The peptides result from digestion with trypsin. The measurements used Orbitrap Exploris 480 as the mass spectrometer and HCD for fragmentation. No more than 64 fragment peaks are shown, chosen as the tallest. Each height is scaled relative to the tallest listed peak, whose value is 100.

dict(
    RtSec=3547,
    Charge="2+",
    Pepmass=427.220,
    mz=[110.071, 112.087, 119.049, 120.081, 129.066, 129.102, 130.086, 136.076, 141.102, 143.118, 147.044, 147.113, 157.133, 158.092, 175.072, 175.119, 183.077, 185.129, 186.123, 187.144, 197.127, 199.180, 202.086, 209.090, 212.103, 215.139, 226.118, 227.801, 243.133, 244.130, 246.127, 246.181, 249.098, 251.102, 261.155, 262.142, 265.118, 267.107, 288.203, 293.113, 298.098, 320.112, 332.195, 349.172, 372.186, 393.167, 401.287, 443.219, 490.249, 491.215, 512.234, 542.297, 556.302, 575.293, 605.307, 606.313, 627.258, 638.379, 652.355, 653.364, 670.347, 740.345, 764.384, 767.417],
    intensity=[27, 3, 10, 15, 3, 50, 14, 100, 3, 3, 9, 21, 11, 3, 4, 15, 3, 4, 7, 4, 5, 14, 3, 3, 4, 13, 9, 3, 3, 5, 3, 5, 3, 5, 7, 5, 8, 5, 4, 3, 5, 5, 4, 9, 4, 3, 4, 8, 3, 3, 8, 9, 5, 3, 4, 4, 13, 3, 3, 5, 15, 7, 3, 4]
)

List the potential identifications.
LLDYSDK [secure]

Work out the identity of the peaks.
y1-H2O+ 129.102; y1-NH3+ 130.086; imm. Y 136.076; y1+ 147.113; a2+ 199.180; y2-H2O+ 244.130; y2+ 262.142; y3+ 349.172; y4+ 512.234; y5+ 627.258; y6+ 740.345

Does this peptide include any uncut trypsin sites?
None.

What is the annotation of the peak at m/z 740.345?
At m/z 740.345: y6+, corresponding to the last 6 residues (LDYSDK), charge 1+.